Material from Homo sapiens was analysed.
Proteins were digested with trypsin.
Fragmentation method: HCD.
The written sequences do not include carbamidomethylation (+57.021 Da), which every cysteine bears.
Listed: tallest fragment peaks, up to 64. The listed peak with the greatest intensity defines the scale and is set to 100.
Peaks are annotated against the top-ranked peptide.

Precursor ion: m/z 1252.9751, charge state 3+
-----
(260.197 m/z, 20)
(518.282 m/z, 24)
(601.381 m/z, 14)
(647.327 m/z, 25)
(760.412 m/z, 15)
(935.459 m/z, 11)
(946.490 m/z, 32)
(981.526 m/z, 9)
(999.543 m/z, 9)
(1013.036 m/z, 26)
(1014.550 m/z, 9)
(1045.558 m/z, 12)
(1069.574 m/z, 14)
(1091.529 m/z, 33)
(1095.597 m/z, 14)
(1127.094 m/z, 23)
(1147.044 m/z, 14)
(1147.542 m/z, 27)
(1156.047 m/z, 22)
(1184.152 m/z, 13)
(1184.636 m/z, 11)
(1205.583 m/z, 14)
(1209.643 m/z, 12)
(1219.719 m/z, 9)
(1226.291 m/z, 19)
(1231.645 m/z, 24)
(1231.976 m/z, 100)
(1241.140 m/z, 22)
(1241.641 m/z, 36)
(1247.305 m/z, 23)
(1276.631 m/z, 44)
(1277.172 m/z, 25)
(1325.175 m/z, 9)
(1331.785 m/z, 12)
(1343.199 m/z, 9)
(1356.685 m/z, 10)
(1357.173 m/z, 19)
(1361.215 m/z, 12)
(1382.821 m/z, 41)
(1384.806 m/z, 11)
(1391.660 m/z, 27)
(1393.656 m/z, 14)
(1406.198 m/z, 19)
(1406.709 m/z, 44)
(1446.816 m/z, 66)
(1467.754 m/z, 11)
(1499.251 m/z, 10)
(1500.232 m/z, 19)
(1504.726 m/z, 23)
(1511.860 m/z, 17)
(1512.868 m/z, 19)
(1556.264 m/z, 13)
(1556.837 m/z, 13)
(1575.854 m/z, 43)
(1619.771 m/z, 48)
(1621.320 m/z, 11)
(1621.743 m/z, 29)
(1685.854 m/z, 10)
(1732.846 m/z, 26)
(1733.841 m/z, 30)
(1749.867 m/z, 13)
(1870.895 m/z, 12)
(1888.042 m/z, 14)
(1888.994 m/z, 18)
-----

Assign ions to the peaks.
260.197 -> y(2), 518.282 -> y(4), 647.327 -> y(5), 760.412 -> y(6), 946.490 -> y(7), 1045.558 -> y(8), 1205.583 -> y(9), 1276.631 -> y(10), 1391.660 -> y(11), 1504.726 -> y(12), 1619.771 -> y(13), 1732.846 -> y(14), 935.459 -> y(15) 2+, 1091.529 -> y(18) 2+, 1156.047 -> y(19) 2+, 601.381 -> b(5), 1331.785 -> b(11), 1446.816 -> b(12), 1575.854 -> b(13), 1013.036 -> b(17) 2+, 1069.574 -> b(18) 2+, 1127.094 -> b(19) 2+, 1241.140 -> b(21) 2+, 1356.685 -> b(23) 2+, 1406.198 -> b(24) 2+, 1499.251 -> b(25) 2+, 1147.044 -> y(19)-H2O 2+, 1147.542 -> y(19)-NH3 2+, 1382.821 -> b(12)-CH4SO, 1511.860 -> b(13)-CH4SO, 1231.645 -> precursor-CH4SO 3+, 1247.305 -> precursor-NH3 3+, 1231.976 -> precursor-CH4SO 3+ M+1, 1241.641 -> b(21) 2+ M+1, 1406.709 -> b(24) 2+ M+1, 1512.868 -> b(13)-CH4SO M+1, 1733.841 -> y(14) M+1

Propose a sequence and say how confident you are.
{"ALFIRPFM[Oxidation]LLLDEPTNHLDLDACVWLEEELK": "very high"}